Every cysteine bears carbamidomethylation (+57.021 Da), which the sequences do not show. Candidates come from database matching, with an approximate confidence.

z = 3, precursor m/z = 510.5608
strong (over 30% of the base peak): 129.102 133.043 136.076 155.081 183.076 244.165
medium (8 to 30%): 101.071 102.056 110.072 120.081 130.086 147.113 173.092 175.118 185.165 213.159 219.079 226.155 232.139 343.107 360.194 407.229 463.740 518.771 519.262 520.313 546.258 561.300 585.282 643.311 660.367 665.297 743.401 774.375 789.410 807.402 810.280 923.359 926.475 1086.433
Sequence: EACDQHGPDIYPK (almost certain)
PTMs: only the fixed ones; Calculated monoisotopic mass: 1528.6616 Da; Mass error: -0.7 ppm; Share of listed intensity explained: 70%; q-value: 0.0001; Source protein: Oxygen-dependent coproporphyrinogen-III oxidase, mitochondrial (Cpox, P36552); Protein positions: 291-303; Observed mass: 1528.661 Da; Order taken from the database: E1-A2, D4-Q5, G7-D9
Labelled peaks: 101.071 = imm Q, 102.056 = a1, 110.072 = imm H, 129.102 = y1-H2O, 130.086 = y1-NH3, 133.043 = imm C(cam), 136.076 = imm Y, 147.113 = y1, 155.081 = int GP, 173.092 = a2, 183.076 = b2-H2O, 226.155 = y2-H2O, 244.165 = y2, 343.107 = b3-H2O, 407.229 = y3, 463.740 = y8 2+, 520.313 = y4, 585.282 = y10 2+, 665.297 = y11 2+, 789.410 = y7, 926.475 = y8
Further peaks fit a co-eluting peptide: VIM[Oxidation]VGSGGVGK [z=2] - 213.159 = b2, 360.194 = b3, 561.300 = y7, 660.367 = y8, 807.402 = y9

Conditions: Organism: Mus musculus. Conditions of this sample: genotype: wild type; material: kidney; extract: integral membrane fraction (carbonate-extracted); time: adult. For digestion, trypsin was used.